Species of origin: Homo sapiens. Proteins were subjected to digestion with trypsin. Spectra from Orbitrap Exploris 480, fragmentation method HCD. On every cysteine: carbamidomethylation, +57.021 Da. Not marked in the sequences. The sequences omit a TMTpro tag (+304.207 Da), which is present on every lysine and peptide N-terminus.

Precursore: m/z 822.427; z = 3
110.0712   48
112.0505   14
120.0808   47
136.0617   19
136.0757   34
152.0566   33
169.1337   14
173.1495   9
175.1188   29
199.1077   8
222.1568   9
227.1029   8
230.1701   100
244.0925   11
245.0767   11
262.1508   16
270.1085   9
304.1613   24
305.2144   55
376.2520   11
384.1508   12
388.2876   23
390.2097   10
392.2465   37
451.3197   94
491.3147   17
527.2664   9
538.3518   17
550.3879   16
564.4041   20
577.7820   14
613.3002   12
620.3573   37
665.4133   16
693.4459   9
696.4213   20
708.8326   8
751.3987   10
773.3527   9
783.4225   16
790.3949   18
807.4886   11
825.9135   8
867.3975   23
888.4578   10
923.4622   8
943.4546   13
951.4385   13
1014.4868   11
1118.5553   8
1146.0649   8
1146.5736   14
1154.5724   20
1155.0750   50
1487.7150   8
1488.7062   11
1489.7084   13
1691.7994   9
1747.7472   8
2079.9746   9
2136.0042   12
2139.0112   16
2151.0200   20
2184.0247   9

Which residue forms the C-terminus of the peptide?
Lysine, written K.

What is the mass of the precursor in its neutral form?
2464.259 Da = 3 × (m/z − 1.00728).

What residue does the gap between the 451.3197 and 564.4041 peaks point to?
A gap of 113.0844 fits leucine or isoleucine (L/I), residue mass 113.0841.

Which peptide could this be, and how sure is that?
SVEYCAMRDEINELK
Conf.: firm, 99%
Other candidates: none close

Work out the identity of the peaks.
451.3197 = y1; 564.4041 = y2; 693.4459 = y3; 807.4886 = y4; 923.4622 = y12^2; 392.2465 = b1; 491.3147 = b2; 620.3573 = b3; 783.4225 = b4; 943.4546 = b5; 1014.4868 = b6; 708.8326 = b9^2; 773.3527 = b10^2; 951.4385 = b13^2; 136.0757 = Imm-Y; 305.2144 = whole tag

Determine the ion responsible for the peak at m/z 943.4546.
The ion b5 gives the peak at m/z 943.4546; it corresponds to the first 5 residues (SVEYC), charge 1+.